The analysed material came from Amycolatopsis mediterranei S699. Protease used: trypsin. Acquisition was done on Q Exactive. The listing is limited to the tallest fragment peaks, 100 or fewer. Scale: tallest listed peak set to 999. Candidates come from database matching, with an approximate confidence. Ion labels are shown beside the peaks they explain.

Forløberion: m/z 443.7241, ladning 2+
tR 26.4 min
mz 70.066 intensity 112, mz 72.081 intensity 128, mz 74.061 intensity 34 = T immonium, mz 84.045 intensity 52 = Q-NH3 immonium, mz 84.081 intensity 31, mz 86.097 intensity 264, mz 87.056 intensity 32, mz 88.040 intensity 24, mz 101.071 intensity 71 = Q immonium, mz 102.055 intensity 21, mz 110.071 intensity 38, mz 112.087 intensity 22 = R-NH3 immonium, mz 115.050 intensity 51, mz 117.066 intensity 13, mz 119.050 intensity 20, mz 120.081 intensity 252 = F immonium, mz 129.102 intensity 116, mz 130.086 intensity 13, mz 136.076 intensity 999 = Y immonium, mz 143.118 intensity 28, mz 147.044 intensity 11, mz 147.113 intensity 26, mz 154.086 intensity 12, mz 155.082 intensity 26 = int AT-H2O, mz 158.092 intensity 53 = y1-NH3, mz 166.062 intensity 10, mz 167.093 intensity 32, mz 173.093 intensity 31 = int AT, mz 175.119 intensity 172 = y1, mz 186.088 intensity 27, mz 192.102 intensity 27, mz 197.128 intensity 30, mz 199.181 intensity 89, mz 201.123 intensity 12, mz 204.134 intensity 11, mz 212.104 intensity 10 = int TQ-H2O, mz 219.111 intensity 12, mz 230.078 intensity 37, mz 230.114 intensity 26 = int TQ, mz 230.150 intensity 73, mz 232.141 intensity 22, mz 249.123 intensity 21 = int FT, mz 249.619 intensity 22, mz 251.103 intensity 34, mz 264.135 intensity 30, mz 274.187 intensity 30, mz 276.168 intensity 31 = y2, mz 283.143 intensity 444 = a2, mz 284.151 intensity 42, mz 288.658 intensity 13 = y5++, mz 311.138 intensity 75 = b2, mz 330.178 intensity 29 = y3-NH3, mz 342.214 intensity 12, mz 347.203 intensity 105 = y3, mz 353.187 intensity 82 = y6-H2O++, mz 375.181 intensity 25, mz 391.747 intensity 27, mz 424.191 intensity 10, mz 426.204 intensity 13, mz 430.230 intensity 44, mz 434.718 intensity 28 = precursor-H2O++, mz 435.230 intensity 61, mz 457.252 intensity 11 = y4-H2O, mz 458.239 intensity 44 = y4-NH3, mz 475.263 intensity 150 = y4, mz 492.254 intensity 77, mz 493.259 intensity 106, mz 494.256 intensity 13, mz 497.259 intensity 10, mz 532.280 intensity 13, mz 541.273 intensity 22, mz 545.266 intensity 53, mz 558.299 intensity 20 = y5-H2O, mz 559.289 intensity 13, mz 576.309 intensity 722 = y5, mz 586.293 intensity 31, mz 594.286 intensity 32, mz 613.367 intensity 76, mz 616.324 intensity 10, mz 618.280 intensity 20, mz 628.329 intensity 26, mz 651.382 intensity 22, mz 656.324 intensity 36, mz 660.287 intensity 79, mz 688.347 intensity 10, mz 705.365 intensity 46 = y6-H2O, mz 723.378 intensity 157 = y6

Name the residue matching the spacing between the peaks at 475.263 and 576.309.
The match is threonine (T): gap 101.046, residue mass 101.048.

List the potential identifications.
YFTQATR
Confidence in the match: 99%

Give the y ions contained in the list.
y1, y2, y3, y4, y5 and y6.